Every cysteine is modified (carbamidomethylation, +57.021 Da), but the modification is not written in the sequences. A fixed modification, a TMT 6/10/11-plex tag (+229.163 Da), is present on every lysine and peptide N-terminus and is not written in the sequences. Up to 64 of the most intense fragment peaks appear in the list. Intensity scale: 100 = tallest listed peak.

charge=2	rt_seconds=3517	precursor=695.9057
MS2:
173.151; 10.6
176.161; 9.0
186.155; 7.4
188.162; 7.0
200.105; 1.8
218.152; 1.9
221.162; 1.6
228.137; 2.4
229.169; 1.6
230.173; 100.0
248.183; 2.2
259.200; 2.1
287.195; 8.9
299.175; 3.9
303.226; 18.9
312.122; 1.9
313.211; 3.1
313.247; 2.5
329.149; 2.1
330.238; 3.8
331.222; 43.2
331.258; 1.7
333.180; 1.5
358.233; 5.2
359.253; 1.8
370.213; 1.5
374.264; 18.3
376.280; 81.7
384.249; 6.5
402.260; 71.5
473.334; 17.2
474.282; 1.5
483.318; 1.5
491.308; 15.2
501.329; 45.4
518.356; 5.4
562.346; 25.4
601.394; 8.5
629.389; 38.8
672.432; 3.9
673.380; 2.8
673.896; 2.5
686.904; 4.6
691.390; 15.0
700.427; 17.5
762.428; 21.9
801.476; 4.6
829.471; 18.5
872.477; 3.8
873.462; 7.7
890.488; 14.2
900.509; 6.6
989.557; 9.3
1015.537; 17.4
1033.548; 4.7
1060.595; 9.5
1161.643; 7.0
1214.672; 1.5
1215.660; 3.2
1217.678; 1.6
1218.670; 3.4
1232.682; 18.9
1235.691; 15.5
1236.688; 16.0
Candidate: TAVQAEADK
Confidence: 0.99
Not ruled out: none in contention
Modified residues: only the fixed ones | Calculated monoisotopic mass: 1389.7869 Da | Explained intensity: 81% | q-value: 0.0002 | Protein: Extracellular solute-binding protein family 3 (Dhaf_1043, B8FZM9) | Protein positions: 178-186 | Order not shown by the fragments: none
Identified fragments: 376.280 [y1]; 491.308 [y2]; 562.346 [y3]; 691.390 [y4]; 762.428 [y5]; 890.488 [y6]; 989.557 [y7]; 1060.595 [y8]; 331.222 [b1]; 402.260 [b2]; 501.329 [b3]; 629.389 [b4]; 700.427 [b5]; 829.471 [b6]; 900.509 [b7]; 1015.537 [b8]; 359.253 [y1-NH3]; 474.282 [y2-NH3]; 673.380 [y4-H2O]; 872.477 [y6-H2O]; 873.462 [y6-NH3]; 384.249 [b2-H2O]; 483.318 [b3-H2O]; 303.226 [a1]; 374.264 [a2]; 473.334 [a3]; 601.394 [a4]; 672.432 [a5]; 801.476 [a6]; 686.904 [precursor-H2O++]; 200.105 [internal-QA]; 228.137 [internal-VQ]; 299.175 [internal-AVQ]; 329.149 [internal-QAE]; 370.213 [internal-AVQA]; 230.173 [intact tag]

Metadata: Species of origin: Desulfitobacterium hafniense DCB-2. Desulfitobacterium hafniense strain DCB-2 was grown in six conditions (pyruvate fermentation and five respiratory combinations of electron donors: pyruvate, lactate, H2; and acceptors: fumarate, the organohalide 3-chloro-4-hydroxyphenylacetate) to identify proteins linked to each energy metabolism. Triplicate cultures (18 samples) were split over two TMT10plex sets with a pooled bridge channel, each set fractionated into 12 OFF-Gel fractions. The proteins underwent trypsin digestion. Spectra were recorded on Orbitrap Fusion Lumos using HCD fragmentation.